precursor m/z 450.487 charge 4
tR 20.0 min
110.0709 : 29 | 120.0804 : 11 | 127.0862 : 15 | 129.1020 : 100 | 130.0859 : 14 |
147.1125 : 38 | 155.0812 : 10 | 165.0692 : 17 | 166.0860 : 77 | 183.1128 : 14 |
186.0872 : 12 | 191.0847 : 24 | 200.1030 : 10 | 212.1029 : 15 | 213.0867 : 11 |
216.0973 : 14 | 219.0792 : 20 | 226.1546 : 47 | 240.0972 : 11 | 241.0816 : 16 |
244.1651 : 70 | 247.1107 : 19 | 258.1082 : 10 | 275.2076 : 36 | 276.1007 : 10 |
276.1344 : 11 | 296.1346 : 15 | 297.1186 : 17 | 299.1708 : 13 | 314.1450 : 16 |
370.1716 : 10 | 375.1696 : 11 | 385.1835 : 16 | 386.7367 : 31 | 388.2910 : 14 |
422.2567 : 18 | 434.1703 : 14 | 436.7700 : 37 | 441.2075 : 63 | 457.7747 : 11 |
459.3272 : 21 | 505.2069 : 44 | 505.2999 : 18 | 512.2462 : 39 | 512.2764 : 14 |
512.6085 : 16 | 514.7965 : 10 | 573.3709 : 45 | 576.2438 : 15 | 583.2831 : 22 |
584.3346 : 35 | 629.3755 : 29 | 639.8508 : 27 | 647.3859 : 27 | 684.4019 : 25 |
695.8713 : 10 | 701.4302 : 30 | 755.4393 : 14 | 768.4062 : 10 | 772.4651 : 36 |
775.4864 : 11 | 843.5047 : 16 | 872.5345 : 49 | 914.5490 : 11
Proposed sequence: VM[Oxidation]QEQGTHPKFQKPK
Conf.: 99%
Modified residues: oxidation on M2
Molecular formula: C79H127N23O23S
Explained intensity: 40%
Cleavages seen: 9 of 14
Source protein: Myosin-9 (MYH9, P35579)
Position in protein: 546-560
Organism: Homo sapiens
Order not shown by the fragments: V1-M2, E4-Q5, G6-T7, F11-K13
Ions assigned: {"y1-H2O": 129.1020, "y2": 244.1651, "y7": 872.5345, "y2-H2O": 226.1546, "y1": 147.1125, "y7++": 436.7700, "y10++": 584.3346, "imm H": 110.0709, "int(PKFQK)": 629.3755, "y5": 647.3859, "y11-NH3++": 639.8508, "b2": 247.1107, "y8++": 505.2999, "int(GTH)": 296.1346, "y1-NH3": 130.0859, "b2-CH4SO": 183.1128, "imm F": 120.0804, "b3": 375.1696, "y6": 775.4864, "y13-NH3++": 768.4062}

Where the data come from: Sample origin: Homo sapiens. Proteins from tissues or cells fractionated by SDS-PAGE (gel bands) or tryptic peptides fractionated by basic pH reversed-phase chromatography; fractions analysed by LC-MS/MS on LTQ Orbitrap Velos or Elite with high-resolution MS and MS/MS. Sample details: clinical group: histologically normal; time: adult; material: platelets; extract: SDS-PAGE gel protein fractionation; method: gel fractionation, LTQ Orbitrap Elite; fraction: 02. The proteins had been digested by trypsin. The peptide ions were fragmented by HCD.